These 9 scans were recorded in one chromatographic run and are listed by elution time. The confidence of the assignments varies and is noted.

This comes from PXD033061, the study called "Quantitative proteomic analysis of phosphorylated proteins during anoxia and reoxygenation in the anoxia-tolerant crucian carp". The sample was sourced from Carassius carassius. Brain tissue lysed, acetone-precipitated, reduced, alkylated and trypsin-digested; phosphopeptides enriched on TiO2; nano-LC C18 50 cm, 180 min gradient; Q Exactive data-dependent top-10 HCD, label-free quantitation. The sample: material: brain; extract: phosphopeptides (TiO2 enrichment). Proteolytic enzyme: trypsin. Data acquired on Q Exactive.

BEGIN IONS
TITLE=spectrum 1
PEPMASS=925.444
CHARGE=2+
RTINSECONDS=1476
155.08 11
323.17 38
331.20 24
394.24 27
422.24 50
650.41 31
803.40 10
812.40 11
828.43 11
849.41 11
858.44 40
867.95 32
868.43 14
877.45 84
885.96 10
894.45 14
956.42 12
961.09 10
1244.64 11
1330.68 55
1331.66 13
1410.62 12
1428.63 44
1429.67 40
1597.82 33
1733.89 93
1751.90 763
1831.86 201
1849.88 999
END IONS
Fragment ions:
331.20,y3
956.42,y9
1428.63,y14
155.08,b2
323.17,b4
422.24,b5
894.45,b10
858.44,y9-H3PO4
1330.68,y14-H3PO4
1410.62,y14-H2O
1597.82,y17-H3PO4
877.45,b10-NH3
803.40,b18-H3PO4²⁺
394.24,a5
1849.88,parent
Match: PGPAVSATNVGASSRS[Phospho]PSK
Match probability: 55%
Close rivals: PGPAVSATNVGAS[Phospho]SRSPSK (15%); PGPAVSATNVGASS[Phospho]RSPSK (15%)
Too few site-determining ions to place the modification firmly.
Measured neutral mass: 1848.873 Da

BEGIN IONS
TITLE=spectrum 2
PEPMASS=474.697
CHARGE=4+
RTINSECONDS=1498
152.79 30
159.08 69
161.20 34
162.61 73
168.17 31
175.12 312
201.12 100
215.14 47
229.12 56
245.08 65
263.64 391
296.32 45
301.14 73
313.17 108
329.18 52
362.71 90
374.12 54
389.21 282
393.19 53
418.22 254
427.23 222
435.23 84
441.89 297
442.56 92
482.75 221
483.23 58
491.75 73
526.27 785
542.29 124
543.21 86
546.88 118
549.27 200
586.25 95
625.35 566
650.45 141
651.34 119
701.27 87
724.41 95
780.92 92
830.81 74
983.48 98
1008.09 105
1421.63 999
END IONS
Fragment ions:
175.12,y1
389.21,y3
526.27,y4
263.64,y4²⁺
625.35,y5
313.17,y5²⁺
724.41,y6
362.71,y6²⁺
427.23,y7²⁺
491.75,y8²⁺
549.27,y9²⁺
159.08,b2
418.22,y7-H2O²⁺
482.75,y8-H2O²⁺
483.23,y8-NH3²⁺
586.25,b6-H3PO4
701.27,b7-H3PO4
201.12,int. EV-CO
229.12,int. EV
245.08,int. DE
374.12,int. DEE
Match: SAKDS[Phospho]DDDEEVVHVDR
Match probability: 85%
Close rivals: S[Phospho]AKDSDDDEEVVHVDR (10%)
Too few site-determining ions to place the modification firmly.
Measured neutral mass: 1894.759 Da

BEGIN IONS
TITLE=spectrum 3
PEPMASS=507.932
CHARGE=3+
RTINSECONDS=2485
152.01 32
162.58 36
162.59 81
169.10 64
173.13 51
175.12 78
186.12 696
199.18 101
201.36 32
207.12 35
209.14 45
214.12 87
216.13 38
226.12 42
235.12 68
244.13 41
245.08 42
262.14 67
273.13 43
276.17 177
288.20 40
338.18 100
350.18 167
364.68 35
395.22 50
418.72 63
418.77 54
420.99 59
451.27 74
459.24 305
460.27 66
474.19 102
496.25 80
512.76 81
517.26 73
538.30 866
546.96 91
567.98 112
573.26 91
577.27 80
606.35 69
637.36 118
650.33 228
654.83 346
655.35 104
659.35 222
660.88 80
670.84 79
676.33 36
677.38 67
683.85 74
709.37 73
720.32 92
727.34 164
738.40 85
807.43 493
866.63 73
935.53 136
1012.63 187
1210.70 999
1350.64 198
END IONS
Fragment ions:
175.12,y1
338.18,y2
451.27,y3
538.30,y4
637.36,y5
738.40,y6
517.26,y8²⁺
654.83,y10²⁺
214.12,b2
807.43,y7-H3PO4
935.53,y8-H3PO4
1210.70,y10-H3PO4
186.12,a2
276.17,int. FK
Match: NVFKKS[Phospho]TVSLYR
Match probability: 80%
Close rivals: NVFKKST[Phospho]VSLYR (15%)
Too few site-determining ions to place the modification firmly.
Measured neutral mass: 1520.774 Da

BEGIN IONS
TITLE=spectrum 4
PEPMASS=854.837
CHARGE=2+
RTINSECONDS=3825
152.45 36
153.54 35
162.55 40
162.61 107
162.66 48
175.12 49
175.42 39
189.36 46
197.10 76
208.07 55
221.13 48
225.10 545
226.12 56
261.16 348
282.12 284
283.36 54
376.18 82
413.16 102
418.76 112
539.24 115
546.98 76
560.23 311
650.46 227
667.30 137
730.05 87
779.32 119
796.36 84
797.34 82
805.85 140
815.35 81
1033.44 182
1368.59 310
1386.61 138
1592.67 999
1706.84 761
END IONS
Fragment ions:
261.16,y2
376.18,y3
539.24,y4
667.30,y6
225.10,b2
282.12,b3
413.16,b4
560.23,b5
779.32,y7-NH3
815.35,b8-H3PO4
197.10,a2
805.85,parent-H3PO4²⁺
Match: SHGMFS[Phospho]SVEGAYDNK
Match probability: 60%
Close rivals: SHGMFSS[Phospho]VEGAYDNK (35%)
Too few site-determining ions to place the modification firmly.
Measured neutral mass: 1707.659 Da

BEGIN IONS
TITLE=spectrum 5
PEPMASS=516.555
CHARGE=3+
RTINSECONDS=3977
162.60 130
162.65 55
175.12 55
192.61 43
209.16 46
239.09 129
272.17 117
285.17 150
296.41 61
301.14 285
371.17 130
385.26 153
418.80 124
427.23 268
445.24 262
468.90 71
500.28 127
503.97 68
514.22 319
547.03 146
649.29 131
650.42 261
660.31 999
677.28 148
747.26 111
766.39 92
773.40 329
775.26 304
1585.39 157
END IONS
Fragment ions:
175.12,y1
272.17,y2
385.26,y3
500.28,y4
660.31,y5
773.40,y6
285.17,b2
775.26,b5
514.22,b4-H3PO4
677.28,b5-H3PO4
747.26,a5
Match: RQS[Phospho]C[Carbamidomethyl]YLC[Carbamidomethyl]DLPR
Match probability: 99%
Measured neutral mass: 1546.643 Da

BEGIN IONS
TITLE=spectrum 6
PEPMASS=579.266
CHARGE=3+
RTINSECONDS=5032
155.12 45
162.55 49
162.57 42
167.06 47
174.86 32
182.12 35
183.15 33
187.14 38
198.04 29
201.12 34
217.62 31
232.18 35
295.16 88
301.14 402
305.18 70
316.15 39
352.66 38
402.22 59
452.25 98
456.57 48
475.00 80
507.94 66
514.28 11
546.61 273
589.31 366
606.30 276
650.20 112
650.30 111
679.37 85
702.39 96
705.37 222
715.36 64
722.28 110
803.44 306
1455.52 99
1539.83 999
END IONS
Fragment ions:
305.18,y3
452.25,y4
589.31,y5
295.16,y5²⁺
702.39,y6
803.44,y7
402.22,y7²⁺
201.12,y2-NH3
679.37,y12-H3PO4²⁺
722.28,b6-H3PO4
546.61,parent-H3PO4³⁺
Match: S[Phospho]IS[Phospho]RDTITIHFSAK
Match probability: 55%
Close rivals: S[Phospho]ISRDT[Phospho]ITIHFSAK (35%); SIS[Phospho]RDT[Phospho]ITIHFSAK (10%)
Too few site-determining ions to place the modification firmly.
Measured neutral mass: 1734.776 Da

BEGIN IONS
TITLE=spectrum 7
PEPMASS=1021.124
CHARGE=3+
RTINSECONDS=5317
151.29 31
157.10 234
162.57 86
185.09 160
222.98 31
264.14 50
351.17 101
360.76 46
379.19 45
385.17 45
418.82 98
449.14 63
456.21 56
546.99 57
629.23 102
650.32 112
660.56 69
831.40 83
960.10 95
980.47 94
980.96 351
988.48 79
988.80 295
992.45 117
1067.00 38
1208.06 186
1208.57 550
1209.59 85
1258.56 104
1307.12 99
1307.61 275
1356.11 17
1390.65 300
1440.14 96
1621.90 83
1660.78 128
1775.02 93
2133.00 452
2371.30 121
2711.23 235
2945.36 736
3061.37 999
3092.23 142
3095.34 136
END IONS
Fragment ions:
1660.78,y15
980.47,y18²⁺
1208.06,y23²⁺
1258.56,y24²⁺
1307.12,y25²⁺
185.09,b2
449.14,b4
264.14,b3-H2O
351.17,b4-H3PO4
629.23,b6-H2O
157.10,a2
988.48,parent-H3PO4³⁺
3061.37,parent
Match: SPPS[Phospho]PTPADTAPAMPEDNRPSSWASVTSK
Match probability: 55%
Measured neutral mass: 3060.350 Da

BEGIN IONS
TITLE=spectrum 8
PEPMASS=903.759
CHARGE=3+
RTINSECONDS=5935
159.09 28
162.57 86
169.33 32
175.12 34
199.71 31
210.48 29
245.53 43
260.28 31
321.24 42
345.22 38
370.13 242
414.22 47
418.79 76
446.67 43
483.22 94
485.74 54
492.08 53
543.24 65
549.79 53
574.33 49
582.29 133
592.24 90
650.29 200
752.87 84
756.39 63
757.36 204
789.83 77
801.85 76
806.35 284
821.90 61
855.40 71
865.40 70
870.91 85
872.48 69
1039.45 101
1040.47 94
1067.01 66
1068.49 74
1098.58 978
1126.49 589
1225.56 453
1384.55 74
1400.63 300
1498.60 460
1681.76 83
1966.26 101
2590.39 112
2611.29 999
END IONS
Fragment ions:
175.12,y1
574.33,y5
872.48,y8
1098.58,y10
549.79,y10²⁺
592.24,b10²⁺
1498.60,b12
806.35,b13²⁺
1068.49,b18²⁺
485.74,b9-H3PO4²⁺
543.24,b10-H3PO4²⁺
1400.63,b12-H3PO4
757.36,b13-H3PO4²⁺
159.09,imm. W
Match: TLGRRDSS[Phospho]DDWEIPEGQITLGQR
Match probability: 40%
Close rivals: TLGRRDS[Phospho]SDDWEIPEGQITLGQR (35%); T[Phospho]LGRRDSSDDWEIPEGQITLGQR (15%)
Too few site-determining ions to place the modification firmly.
Measured neutral mass: 2708.255 Da

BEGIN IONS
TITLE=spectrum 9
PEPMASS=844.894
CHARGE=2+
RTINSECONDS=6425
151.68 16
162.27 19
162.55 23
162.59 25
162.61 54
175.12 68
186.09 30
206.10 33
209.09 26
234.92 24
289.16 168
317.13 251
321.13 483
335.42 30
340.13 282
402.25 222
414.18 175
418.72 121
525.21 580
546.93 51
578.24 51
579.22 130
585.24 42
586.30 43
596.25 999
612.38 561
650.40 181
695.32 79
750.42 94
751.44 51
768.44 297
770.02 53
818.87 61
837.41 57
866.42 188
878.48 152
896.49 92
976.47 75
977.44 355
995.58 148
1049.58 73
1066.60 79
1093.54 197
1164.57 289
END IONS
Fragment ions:
175.12,y1
289.16,y2
402.25,y3
612.38,y5
866.42,y7
1093.54,y9
1164.57,y10
209.09,b2
340.13,b3
525.21,b5
596.25,b6
695.32,b7
768.44,y7-H3PO4
896.49,y8-H3PO4
976.47,y8-H2O
977.44,y8-NH3
1066.60,y10-H3PO4
578.24,b6-H2O
579.22,b6-NH3
186.09,int. GQ
317.13,int. MGQ
414.18,int. PMGQ
Match: [Gln->pyro-Glu]-QPMGQAVQSS[Phospho]PILNR
Match probability: 90%
Close rivals: [Gln->pyro-Glu]-QPMGQAVQS[Phospho]SPILNR (5%)
Too few site-determining ions to place the modification firmly.
Measured neutral mass: 1687.773 Da